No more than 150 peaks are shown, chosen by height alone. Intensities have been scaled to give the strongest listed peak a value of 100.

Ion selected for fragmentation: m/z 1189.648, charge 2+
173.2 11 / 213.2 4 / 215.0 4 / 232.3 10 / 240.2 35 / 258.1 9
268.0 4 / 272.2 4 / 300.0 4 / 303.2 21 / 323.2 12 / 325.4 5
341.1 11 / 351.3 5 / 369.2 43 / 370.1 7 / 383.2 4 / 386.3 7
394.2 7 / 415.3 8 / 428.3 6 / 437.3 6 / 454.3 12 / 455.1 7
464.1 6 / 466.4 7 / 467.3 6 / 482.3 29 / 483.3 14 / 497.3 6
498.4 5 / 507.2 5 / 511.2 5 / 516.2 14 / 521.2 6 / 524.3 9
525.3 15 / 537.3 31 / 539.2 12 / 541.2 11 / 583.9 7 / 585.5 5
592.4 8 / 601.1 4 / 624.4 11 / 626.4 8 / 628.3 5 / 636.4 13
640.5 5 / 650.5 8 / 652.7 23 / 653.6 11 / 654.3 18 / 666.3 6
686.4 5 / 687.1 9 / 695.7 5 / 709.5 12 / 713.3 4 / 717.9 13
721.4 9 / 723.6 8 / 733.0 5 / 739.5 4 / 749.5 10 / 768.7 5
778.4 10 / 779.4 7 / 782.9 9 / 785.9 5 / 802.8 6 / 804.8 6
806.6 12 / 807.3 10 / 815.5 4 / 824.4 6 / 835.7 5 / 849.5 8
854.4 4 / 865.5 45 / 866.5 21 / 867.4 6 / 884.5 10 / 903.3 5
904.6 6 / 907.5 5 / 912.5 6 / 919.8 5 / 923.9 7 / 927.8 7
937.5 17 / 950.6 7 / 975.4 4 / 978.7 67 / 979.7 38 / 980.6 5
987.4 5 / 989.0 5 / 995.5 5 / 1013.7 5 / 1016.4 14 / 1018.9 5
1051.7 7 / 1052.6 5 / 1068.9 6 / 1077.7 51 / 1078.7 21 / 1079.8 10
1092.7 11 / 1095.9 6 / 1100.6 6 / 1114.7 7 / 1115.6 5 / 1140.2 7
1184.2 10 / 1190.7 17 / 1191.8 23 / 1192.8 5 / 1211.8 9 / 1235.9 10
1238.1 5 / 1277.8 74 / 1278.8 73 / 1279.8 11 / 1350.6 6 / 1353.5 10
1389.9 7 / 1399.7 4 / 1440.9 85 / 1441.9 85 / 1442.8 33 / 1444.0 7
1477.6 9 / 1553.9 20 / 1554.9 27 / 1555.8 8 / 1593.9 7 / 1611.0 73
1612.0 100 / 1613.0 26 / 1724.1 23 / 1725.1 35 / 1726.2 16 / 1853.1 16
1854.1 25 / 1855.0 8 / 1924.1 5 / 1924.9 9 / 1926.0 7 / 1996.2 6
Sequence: unknown

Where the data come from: Origin (species): Homo sapiens. Sample conditions: material: skeletal muscle biopsy; clinical group: healthy (no neuromuscular disorder); extract: whole tissue protein lysate, tryptic digest. The peptides result from digestion with trypsin. MS/MS on Orbitrap Fusion Lumos, fragmentation by HCD. Fragments were measured at unit resolution, so match them within 0.5 m/z.